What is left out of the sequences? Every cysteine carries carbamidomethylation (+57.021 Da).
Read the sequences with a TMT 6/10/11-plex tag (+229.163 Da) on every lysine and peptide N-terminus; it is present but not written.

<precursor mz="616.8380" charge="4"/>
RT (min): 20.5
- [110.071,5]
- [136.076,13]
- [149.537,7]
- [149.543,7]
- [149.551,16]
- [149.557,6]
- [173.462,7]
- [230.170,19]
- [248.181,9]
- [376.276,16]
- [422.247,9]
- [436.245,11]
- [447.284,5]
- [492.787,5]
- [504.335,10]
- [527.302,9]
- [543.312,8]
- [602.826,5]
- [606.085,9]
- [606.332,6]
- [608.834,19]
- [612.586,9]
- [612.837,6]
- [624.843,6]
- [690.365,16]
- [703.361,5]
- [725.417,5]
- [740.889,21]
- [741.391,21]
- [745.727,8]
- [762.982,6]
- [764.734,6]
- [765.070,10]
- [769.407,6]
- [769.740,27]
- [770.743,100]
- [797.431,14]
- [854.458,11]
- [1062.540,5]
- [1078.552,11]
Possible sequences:
  LRENELTYYCCKK - 99%
Molecular formula: C100[13C]12H181N24[15N]3O30S2; Theoretical neutral mass: 2463.3223 Da; Precursor mass error: +0.3 ppm; Explained intensity: 43%; Bond coverage: 7 of 12; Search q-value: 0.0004; Protein match: CD59 glycoprotein (CD59, P13987); Neutral mass: 2463.323 Da
Fragment ions: y7++ isotope = 741.39, y7++ = 740.89, y5++ = 608.83, tag ion = 230.17, y6++ = 690.37, y1 = 376.28, y8++ = 797.43, imm Y = 136.08, b5-NH3 = 854.46, b5++ = 436.25, precursor-NH3++++ = 612.59, y4++ = 527.30, b7++ = 543.31, b8++ = 624.84, precursor-NH3++++ isotope = 612.84, b4-NH3 = 725.42, y3++ = 447.28, b6++ = 492.79

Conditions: Species sampled: Homo sapiens. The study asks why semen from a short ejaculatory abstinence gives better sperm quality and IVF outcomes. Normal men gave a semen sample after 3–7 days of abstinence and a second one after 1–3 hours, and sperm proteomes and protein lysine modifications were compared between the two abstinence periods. Conditions of this sample: material: sperm from semen; clinical group: normal. Digestion enzyme: trypsin. Precursors were fragmented using HCD; instrument: Orbitrap Fusion.